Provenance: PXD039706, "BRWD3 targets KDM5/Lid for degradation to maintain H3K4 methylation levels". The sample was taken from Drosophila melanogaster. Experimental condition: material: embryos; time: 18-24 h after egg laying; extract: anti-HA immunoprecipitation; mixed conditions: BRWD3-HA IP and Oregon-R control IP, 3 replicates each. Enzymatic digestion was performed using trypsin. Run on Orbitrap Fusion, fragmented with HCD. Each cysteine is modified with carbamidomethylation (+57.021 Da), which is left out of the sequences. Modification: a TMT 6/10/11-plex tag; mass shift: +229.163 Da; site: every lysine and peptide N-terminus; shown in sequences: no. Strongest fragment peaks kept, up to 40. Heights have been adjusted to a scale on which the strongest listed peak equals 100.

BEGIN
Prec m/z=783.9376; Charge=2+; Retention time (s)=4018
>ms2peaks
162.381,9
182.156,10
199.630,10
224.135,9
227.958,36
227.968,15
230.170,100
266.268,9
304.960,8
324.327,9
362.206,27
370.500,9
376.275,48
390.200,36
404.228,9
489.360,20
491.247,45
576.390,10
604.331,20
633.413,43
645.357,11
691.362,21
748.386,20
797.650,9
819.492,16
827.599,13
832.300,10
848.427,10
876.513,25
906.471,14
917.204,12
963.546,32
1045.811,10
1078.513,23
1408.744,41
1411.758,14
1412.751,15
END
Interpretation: CTISGWGSIK
Confidence: very strong, 99%
Modified residues: only the fixed ones
Chemical formula: C64[13C]8H117N15[15N]2O19S
Calculated monoisotopic mass: 1565.8641 Da
Bond coverage: 9 of 9
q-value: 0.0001
Protein: Tequila, isoform G (teq, Q9VSU2)
Location: 2675-2684
Annotated peaks: 230.17 (intact tag), 376.28 (y(1)), 491.25 (b(2)), 633.41 (y(4)), 390.20 (b(1)), 963.55 (y(7)), 362.21 (a(1)), 876.51 (y(6)), 1078.51 (b(8)), 691.36 (b(4)), 604.33 (b(3)), 489.36 (y(2)), 748.39 (b(5)), 819.49 (y(5)), 576.39 (y(3))